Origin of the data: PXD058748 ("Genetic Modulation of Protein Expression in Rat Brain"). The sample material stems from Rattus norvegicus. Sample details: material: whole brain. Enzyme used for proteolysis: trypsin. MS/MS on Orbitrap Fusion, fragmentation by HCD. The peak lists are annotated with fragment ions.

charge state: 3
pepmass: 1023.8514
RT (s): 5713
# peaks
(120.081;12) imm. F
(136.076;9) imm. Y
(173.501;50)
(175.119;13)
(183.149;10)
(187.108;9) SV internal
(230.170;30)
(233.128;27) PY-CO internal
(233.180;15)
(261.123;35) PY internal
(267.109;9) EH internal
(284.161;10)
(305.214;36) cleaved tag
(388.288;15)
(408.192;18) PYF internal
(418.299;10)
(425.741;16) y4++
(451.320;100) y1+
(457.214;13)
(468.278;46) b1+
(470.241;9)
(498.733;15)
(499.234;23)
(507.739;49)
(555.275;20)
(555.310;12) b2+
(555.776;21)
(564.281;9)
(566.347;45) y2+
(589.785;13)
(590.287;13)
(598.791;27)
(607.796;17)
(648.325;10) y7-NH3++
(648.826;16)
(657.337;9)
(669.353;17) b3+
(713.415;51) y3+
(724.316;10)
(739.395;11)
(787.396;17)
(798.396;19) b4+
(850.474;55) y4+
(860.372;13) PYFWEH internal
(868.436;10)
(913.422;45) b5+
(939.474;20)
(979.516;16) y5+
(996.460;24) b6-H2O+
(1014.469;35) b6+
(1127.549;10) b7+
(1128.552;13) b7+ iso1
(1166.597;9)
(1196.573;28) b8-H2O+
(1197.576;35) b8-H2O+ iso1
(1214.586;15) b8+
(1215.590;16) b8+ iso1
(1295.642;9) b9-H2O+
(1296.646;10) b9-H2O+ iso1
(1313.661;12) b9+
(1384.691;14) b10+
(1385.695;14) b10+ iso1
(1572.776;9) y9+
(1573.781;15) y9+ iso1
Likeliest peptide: (+304.21)-YSNEDTLSVALPYFWEHFDK(+304.21) - very high
Modified residues: a TMTpro tag on the N-terminus and a TMTpro tag on K20; Theoretical neutral mass: 3068.5417 Da; Error: -3.0 ppm; Matched intensity: 64%; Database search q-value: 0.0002; Residues whose order the peaks leave open: P12-W15